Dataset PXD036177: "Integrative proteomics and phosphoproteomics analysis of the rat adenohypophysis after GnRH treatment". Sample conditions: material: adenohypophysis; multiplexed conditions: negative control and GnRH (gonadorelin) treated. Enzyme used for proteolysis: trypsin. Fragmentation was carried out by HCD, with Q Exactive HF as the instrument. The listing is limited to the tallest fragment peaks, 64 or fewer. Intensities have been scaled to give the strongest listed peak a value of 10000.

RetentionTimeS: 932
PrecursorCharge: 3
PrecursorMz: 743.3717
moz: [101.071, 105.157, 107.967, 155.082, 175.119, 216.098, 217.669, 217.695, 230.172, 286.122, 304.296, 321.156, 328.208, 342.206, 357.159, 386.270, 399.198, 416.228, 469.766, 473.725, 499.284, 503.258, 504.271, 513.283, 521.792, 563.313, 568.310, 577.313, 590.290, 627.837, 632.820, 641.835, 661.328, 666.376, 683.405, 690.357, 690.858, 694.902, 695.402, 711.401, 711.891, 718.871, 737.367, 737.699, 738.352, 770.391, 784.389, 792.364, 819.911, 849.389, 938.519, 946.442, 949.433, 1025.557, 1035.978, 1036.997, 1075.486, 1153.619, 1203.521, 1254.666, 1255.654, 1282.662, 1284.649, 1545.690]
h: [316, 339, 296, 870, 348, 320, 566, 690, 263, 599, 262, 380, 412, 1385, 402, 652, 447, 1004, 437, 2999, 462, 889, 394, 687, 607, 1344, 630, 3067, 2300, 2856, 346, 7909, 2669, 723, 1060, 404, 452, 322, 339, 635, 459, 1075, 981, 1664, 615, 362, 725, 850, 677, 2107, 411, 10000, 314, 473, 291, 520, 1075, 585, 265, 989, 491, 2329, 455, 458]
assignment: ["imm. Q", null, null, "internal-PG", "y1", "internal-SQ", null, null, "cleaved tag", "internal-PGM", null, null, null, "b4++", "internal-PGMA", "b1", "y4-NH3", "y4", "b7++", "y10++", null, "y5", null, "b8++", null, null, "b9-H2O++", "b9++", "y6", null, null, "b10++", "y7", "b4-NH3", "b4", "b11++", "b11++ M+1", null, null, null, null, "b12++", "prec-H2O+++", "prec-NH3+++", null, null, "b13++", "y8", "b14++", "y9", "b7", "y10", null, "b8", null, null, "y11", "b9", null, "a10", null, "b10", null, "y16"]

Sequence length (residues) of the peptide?
Residue count: 20.

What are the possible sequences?
[TMT6plex]-RPAEPGTSQEPGMASSPSGR
Assignment confidence: very high, 99%